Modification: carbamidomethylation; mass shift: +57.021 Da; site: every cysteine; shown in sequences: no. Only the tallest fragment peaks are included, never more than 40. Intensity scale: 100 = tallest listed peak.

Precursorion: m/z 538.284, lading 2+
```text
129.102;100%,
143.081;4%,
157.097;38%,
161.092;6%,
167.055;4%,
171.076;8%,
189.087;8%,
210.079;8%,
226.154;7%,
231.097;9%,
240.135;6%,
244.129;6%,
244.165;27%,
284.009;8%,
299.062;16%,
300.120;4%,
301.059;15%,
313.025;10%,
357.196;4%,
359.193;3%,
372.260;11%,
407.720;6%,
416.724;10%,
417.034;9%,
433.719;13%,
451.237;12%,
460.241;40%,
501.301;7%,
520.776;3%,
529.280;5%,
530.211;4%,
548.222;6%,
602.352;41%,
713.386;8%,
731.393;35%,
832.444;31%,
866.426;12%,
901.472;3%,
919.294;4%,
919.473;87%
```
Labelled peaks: y2 (244.165) | y3 (372.260) | y4 (501.301) | y5 (602.352) | y6 (731.393) | y7 (832.444) | y7++ (416.724) | y8 (919.473) | y8++ (460.241) | b2 (157.097) | b3 (244.129) | y2-H2O (226.154) | y6-H2O (713.386) | y6-H2O++ (357.196) | y7-H2O++ (407.720) | y8-H2O (901.472) | y8-H2O++ (451.237) | a2 (129.102) | parent-H2O++ (529.280) | internal-ST-CO (161.092) | internal-ST-H2O (171.076) | internal-ST (189.087) | internal-TE (231.097) | internal-TEK (359.193)
Proposed peptides:
1) GVSTETEKPK	firm, 99%
Mods: none | Formula: C45H78N12O18 | From protein: WW domain-binding protein 4 (WBP4, O75554) | Residues: 239-248 | Taxon: Homo sapiens | Order taken from the database: G1-V2, P9-K10

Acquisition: The biological source of the sample is Homo sapiens. Tandem mass spectra were obtained by HCD.